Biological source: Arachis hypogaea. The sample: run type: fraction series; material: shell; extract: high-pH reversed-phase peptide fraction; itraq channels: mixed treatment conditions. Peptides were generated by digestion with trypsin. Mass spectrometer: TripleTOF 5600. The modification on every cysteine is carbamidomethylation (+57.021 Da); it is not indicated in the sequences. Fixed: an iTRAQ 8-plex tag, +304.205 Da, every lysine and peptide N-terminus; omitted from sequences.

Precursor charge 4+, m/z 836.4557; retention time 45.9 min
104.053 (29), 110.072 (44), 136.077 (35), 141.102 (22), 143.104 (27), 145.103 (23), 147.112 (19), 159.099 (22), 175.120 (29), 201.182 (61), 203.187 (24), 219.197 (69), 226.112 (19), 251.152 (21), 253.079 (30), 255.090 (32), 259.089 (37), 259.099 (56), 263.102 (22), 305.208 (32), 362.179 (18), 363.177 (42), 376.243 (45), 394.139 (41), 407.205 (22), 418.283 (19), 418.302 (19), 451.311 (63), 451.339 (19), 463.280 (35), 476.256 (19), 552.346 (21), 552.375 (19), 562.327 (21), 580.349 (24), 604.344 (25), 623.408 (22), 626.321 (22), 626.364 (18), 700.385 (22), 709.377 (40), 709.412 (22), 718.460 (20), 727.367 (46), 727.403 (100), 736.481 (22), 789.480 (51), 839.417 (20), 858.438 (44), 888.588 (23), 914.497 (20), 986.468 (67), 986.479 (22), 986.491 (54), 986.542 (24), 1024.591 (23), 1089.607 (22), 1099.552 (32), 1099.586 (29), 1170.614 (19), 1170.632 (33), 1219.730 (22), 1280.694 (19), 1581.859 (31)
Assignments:
- 451.31: y1+ +K
- 552.38: y2+ +T
- 623.41: y3+ +A
- 736.48: y4+ +L
- 1219.73: y8+
- 376.24: b1+ +A
- 463.28: b2+ +S
- 727.40: b4+ +YT
- 858.44: b5+ +M
- 986.49: b6+ +Q
- 1099.59: b7+ +L
- 1170.61: b8+ +A
- 1089.61: y7-NH3+
- 1170.63: y18-NH3++
- 709.38: b4-H2O+
- 363.18: int PQH
- 104.05: imm. M
- 110.07: imm. H
- 136.08: imm. Y
Sequences that fit:
* ASYTMQLAMFDVVPQHIQNQLATK (0.99)
PTMs: only the fixed ones
Chemical formula: C135[13C]14H240N38[15N]2O42S2
Precursor mass error: +6.3 ppm
Explained intensity: 36%
Backbone bonds with an ion: 12 of 23
Precursor neutral mass: 3341.794 Da
Residues the ladder does not order: Y3-T4, M9-H16, I17-Q20